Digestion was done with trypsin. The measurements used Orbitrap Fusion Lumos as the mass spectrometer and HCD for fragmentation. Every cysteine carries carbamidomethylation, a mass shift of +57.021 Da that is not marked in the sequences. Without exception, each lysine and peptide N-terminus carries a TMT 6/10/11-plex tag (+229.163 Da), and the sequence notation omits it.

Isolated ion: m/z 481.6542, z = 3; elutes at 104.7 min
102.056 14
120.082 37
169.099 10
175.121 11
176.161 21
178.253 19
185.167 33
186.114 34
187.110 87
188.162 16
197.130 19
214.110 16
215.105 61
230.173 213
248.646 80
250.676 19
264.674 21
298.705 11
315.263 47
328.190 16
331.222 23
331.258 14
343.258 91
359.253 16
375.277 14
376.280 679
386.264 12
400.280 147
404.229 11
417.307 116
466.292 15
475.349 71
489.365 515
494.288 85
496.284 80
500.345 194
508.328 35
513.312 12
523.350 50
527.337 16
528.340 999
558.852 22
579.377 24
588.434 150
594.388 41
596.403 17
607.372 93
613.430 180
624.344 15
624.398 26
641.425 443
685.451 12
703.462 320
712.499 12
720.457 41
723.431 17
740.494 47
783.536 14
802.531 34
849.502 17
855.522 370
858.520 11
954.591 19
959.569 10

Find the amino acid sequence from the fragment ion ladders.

The precursor at m/z 481.6542, charge 3+, has a neutral mass of 1441.941 Da.

The y ions, taken from the C-terminus, build up from water plus a proton (19.018):
y1 376.280: +357.262 = K(+229.16)
y2 489.365: +113.085 = L/I
y3 588.434: +99.069 = V
y4 703.462: +115.028 = D
y5 802.531: +99.069 = V
From: last y ion; to: whole peptide (MH+); difference: 640.42 = a gap, not read here

With a proton (1.007) as the starting point, the b ladder from the N-terminus reads:
b1 343.258: +342.251 = L/I with the terminal +229.16
b2 400.280: +57.022 = G
b3 528.340: +128.060 = Q
b4 641.425: +113.085 = L/I
b5 740.494: +99.069 = V
b6 855.522: +115.028 = D
b7 954.591: +99.069 = V
From the final b ion to the full peptide (MH+, water subtracted): 470.35 = maybe K(+229.16) + L/I; order not shown

IGQIVDVIK is the matched peptide, and its calculated mass is 1441.927 Da. The steps do not tell L from I, so the letters chosen there are not shown by the ladders.

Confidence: very high
What each peak is:
376.28 y1
489.37 y2
588.43 y3
703.46 y4
802.53 y5
343.26 b1
400.28 b2
528.34 b3
641.43 b4
740.49 b5
855.52 b6
954.59 b7
359.25 y1-NH3
685.45 y4-H2O
624.40 b4-NH3
315.26 a1
500.35 a3
613.43 a4
712.50 a5
187.11 int(VD-CO)
215.11 int(VD)
328.19 int(IVD)
230.17 whole tag